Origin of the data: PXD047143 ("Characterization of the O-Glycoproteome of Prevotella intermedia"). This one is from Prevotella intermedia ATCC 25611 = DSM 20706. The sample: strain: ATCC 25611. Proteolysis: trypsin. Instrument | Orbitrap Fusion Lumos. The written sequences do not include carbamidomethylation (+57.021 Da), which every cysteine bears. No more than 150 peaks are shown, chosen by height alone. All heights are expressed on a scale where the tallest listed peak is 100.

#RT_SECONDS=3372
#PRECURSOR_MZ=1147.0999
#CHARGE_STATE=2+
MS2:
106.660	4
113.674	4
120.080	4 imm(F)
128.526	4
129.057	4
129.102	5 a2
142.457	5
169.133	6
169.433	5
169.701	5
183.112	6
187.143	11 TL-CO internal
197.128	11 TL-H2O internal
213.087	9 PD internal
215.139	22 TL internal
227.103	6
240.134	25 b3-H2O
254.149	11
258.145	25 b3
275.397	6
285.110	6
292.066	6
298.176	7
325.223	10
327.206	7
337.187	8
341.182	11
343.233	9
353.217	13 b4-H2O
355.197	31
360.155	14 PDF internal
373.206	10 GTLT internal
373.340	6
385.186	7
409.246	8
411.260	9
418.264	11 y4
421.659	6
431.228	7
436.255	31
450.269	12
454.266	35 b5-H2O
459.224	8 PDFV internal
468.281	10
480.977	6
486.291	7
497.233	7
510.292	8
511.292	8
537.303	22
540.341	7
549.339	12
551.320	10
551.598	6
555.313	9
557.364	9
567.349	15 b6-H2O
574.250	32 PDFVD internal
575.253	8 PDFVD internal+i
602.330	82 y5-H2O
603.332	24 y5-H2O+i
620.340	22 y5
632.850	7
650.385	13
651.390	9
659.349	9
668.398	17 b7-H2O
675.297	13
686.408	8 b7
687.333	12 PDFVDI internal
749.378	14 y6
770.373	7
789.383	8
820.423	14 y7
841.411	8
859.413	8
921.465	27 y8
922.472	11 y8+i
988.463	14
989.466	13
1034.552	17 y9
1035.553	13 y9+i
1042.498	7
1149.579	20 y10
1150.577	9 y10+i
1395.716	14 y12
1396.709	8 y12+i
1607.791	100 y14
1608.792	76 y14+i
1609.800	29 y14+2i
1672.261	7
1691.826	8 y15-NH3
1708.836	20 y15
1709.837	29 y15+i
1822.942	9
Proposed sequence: VGTLTLTPDFVDITAEW(ox)SIAK (fairly high, 90%)
Modified residues: oxidation on W17; Molecular formula: C105H165N23O34; Error: -1.6 ppm; Matched intensity: 63%; Cleavages seen: 11 of 20; Measured neutral mass: 2292.185 Da